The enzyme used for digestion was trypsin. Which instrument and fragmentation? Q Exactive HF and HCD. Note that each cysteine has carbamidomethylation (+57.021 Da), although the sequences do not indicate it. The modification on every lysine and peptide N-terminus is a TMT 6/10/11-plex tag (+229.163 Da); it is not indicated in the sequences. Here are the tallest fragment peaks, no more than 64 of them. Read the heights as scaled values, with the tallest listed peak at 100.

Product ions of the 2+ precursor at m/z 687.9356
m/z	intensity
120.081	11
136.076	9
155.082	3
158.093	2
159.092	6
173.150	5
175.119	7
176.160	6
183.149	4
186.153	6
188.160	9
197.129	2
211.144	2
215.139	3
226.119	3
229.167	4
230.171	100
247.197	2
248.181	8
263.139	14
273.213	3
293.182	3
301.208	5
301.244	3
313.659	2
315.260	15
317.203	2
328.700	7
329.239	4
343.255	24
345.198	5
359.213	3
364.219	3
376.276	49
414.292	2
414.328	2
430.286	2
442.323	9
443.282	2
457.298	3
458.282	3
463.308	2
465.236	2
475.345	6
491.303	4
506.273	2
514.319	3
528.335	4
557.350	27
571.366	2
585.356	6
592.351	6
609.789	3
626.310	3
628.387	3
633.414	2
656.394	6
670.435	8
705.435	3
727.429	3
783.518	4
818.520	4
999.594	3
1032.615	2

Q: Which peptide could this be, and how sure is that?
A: IVDLLTDK (0.99)

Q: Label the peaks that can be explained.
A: cleaved tag at 230.171 | a1 at 315.260 | b1 at 343.255 | y1 at 376.276 | a2 at 414.328 | b2 at 442.323 | y2 at 491.303 | b3 at 557.350 | y3 at 592.351 | b4 at 670.435 | y4 at 705.435 | b5 at 783.518 | y5 at 818.520 | b7 at 999.594 | y7 at 1032.615

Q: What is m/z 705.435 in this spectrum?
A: The peak at m/z 705.435 is the ion y4, which here means the last 4 residues (LTDK), charge 1+.

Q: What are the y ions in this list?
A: y1, y2, y3, y4, y5 and y7.